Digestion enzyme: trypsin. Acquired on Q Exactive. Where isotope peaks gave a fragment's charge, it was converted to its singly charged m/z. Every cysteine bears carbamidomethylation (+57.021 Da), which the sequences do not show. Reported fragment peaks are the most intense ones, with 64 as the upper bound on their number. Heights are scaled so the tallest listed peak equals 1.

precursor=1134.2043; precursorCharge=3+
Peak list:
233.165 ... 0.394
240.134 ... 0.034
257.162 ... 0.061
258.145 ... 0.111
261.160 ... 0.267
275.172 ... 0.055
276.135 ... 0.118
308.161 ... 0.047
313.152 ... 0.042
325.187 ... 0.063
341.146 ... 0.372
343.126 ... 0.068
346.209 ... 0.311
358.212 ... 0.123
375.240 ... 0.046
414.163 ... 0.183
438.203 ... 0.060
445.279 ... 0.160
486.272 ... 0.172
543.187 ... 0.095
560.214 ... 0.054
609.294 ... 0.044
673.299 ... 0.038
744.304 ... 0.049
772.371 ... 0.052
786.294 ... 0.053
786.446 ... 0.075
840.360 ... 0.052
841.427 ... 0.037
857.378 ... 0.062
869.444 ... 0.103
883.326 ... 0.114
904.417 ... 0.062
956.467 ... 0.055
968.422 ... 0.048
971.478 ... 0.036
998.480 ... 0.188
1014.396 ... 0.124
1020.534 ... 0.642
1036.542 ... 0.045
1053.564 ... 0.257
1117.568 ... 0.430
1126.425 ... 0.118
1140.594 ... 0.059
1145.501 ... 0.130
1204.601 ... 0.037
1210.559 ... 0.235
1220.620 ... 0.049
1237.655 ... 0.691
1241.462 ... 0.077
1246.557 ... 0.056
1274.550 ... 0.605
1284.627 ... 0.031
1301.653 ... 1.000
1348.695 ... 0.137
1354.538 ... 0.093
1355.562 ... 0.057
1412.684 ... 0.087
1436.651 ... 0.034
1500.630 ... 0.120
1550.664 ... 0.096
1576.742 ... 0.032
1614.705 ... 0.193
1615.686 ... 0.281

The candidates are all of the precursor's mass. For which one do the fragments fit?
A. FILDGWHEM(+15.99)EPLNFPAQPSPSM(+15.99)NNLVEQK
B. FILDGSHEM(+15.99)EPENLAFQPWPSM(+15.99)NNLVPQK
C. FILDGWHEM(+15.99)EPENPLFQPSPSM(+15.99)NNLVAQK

Answer C: FILDGWHEM(+15.99)EPENPLFQPSPSM(+15.99)NNLVAQK. Compare the matched b and y ions: 6 for A, 2 for B and 14 for C.

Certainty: confident
Matched peaks: 233.165: a2; 257.162: y2-18; 258.145: y2-17; 261.160: b2; 275.172: y2; 276.135: FQ internal; 313.152: QPS internal; 325.187: NPL internal; 341.146: PEN internal; 346.209: y3; 358.212: PLF internal; 445.279: y4; 486.272: PLFQ internal; 543.187: HEM(+15.99)E internal; 560.214: PSM(+15.99)NN internal; 673.299: PSM(+15.99)NNL internal; 786.446: y7; 869.444: b7; 904.417: b15-17^2+; 998.480: b8; 1053.564: y10-64; 1117.568: y10; 1145.501: b9; 1204.601: y11; 1210.559: b10-64; 1237.655: y12-64; 1246.557: a10; 1274.550: b10; 1284.627: y12-17; 1301.653: y12; 1412.684: y13-17; 1436.651: b12-64; 1500.630: b12; 1614.705: b13